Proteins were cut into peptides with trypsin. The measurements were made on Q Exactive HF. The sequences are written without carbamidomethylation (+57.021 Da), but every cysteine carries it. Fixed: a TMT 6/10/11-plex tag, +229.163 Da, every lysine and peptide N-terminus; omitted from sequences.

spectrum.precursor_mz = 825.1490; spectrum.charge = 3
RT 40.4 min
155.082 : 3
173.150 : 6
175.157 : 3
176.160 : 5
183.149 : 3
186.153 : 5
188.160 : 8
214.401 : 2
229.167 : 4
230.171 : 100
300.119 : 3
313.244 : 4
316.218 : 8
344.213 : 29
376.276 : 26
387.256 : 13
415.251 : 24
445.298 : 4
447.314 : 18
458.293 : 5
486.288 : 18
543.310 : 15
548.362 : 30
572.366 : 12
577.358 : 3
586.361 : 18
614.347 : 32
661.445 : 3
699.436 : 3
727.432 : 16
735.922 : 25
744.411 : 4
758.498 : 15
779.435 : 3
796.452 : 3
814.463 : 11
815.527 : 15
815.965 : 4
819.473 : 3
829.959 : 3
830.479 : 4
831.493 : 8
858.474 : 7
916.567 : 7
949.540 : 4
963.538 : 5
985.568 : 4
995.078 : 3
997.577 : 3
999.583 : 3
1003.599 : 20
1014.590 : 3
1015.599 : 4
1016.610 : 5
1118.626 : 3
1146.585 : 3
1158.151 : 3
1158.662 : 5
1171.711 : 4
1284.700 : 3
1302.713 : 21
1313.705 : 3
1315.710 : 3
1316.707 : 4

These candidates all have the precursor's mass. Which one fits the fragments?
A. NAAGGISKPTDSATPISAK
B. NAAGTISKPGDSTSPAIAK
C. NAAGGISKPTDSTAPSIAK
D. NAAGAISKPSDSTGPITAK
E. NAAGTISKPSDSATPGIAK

Answer: D

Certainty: confident
Fragment ions:
155.082 int GP
230.171 intact tag
300.119 int PSD
316.218 a1
344.213 b1
376.276 y1
387.256 a2
415.251 b2
445.298 int SK
447.314 y2
458.293 a3
486.288 b3
543.310 b4
548.362 y3
577.358 b8-H2O++
586.361 b8++
614.347 b5
661.445 y4
699.436 a6
727.432 b6
735.922 b11++
758.498 y5
779.435 b12++
796.452 b7-H2O
814.463 b7
815.527 y6
819.473 precursor-NH3+++
829.959 b13++
858.474 b14++
916.567 y7
963.538 b16++
985.568 y16-H2O++
1003.599 y8
1118.626 y9
1171.711 b8
1284.700 y11-H2O
1302.713 y11